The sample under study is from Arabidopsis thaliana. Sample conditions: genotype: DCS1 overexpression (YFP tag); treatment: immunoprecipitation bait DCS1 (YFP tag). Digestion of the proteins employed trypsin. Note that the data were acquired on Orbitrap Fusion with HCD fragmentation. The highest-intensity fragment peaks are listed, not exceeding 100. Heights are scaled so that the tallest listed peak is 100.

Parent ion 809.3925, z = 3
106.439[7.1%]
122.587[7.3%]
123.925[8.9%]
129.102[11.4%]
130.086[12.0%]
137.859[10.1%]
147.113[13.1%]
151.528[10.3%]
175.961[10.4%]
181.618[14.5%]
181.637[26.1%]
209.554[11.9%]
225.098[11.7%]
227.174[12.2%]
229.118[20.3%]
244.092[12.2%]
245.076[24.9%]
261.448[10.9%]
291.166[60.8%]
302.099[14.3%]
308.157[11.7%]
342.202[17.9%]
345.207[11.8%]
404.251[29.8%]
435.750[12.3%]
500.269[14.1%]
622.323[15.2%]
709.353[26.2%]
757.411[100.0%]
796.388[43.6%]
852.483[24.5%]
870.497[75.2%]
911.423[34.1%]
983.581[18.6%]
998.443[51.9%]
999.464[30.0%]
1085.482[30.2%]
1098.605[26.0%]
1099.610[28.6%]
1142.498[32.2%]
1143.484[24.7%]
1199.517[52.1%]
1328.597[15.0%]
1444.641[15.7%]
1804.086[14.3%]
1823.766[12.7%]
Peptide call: KEELGTVILDEGGSSDSSSMIGSK, secure
PTMs: none | Molecular formula: C99H168N26O42S | Calculated mass: 2425.1530 Da | Precursor error: +1.1 ppm | Matched intensity: 75% | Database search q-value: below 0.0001 | Residues whose order the peaks leave open: K1-L4, G5-V7, S19-M20, G22-S23
Assignments:
129.102  y1-H2O
130.086  y1-NH3
147.113  y1
227.174  internal-IL
229.118  internal-LD
244.092  internal-EGG
245.076  internal-DE
291.166  y3
302.099  internal-DEG
342.202  internal-ILD
404.251  y4
435.750  b8^2
500.269  b4
622.323  y6
709.353  y7
757.411  b7
796.388  y8
852.483  b8-H2O
870.497  b8
911.423  y9
983.581  b9
998.443  y10
1085.482  y11
1098.605  b10
1099.610  b10 13C
1142.498  y12
1199.517  y13